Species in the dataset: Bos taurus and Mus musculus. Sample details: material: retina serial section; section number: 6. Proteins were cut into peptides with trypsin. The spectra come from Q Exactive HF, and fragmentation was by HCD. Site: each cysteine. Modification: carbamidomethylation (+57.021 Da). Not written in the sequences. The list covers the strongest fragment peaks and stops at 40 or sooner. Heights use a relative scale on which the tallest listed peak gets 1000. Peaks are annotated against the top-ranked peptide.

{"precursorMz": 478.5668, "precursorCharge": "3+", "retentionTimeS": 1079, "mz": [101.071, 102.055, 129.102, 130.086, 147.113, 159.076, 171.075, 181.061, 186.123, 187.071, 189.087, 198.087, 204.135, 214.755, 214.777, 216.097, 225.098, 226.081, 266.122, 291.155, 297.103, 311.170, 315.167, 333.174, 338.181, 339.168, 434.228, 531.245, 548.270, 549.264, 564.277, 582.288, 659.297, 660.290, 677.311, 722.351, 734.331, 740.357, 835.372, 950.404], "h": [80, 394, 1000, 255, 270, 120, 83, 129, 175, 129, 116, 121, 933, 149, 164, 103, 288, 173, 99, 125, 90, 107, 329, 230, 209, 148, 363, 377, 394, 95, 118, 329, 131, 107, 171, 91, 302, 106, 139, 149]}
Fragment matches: 147.113 is y1, 204.135 is y2, 333.174 is y3, 434.228 is y4, 548.270 is y5, 677.311 is y6, 734.331 is y7, 835.372 is y8, 950.404 is y9, 129.102 is y1-H2O, 130.086 is y1-NH3, 186.123 is y2-H2O, 315.167 is y3-H2O, 531.245 is y5-NH3, 266.122 is y5-NH3^2, 659.297 is y6-H2O, 660.290 is y6-NH3, 225.098 is b2-H2O, 226.081 is b2-NH3, 338.181 is b3-H2O, 339.168 is b3-NH3, 582.288 is b5-NH3, 291.155 is b5-H2O^2, 740.357 is b7-NH3, 101.071 is a1, 159.076 is int(TG), 187.071 is int(GE), 198.087 is int(NT-H2O), 216.097 is int(NT), 102.055 is immonium E
Interpretation: QNLKDTGENTEGK, confident, 99%
Cleavages seen: 9 of 12; Protein: S-arrestin (Sag, P20443); Residues: 382-394; Precursor neutral mass: 1432.679 Da